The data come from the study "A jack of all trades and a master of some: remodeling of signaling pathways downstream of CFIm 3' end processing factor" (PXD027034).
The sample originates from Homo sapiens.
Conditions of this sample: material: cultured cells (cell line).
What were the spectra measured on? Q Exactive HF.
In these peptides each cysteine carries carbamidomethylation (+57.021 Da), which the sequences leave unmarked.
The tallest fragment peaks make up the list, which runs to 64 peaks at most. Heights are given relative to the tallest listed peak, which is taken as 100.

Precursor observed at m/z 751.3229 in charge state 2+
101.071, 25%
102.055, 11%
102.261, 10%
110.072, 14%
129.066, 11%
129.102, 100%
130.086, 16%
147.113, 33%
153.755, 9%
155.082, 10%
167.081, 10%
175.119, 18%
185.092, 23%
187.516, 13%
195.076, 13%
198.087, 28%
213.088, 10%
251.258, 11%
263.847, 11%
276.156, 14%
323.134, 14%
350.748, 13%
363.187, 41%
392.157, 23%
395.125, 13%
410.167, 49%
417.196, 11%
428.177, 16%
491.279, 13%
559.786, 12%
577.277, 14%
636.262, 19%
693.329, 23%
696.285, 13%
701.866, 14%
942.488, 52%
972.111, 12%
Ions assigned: -
Leading candidate: not identified
Neutral mass: 1500.631 Da